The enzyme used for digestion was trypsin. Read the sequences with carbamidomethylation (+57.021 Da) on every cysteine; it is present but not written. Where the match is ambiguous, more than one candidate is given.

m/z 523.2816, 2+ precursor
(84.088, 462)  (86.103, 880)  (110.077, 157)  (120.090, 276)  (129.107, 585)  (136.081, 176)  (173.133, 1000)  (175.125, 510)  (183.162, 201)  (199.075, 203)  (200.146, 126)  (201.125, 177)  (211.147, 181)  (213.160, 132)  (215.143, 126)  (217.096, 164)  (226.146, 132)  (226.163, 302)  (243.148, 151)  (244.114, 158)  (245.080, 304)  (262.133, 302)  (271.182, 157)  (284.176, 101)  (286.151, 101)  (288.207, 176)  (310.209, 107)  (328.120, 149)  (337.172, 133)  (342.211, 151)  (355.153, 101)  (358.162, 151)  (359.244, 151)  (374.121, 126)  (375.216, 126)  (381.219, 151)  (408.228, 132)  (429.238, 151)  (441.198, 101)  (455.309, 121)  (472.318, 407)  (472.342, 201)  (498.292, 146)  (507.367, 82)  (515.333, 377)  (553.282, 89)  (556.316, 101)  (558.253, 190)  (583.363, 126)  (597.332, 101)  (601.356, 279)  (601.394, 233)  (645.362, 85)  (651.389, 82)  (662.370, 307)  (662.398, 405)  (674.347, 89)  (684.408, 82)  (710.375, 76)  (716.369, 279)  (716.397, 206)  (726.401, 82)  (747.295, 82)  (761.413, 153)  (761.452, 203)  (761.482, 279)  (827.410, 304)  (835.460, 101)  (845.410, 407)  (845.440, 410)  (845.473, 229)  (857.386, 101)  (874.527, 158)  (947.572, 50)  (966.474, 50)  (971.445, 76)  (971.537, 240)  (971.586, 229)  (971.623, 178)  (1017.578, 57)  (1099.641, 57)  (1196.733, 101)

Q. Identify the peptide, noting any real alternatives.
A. SIEDELALR 0.99

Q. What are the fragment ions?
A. 173.133: a2 | 175.125: y1 | 201.125: b2 | 271.182: y2-17 | 288.207: y2 | 342.211: y3-17 | 358.162: int(IED) | 359.244: y3 | 374.121: int(EDE) | 455.309: y4-17 | 472.318: y4 | 583.363: y5-18 | 601.356: y5 | 716.397: y6 | 827.410: y7-18 | 845.440: y7

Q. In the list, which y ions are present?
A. y1, y2, y3, y4, y5, y6 and y7.

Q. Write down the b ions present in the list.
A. b2.

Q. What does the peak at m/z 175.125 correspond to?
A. m/z 175.125 is due to y1, that is, the last residue (R), charge 1+.

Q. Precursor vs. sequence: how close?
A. Compared with the calculated m/z (523.2798), the error amounts to +3.4 ppm.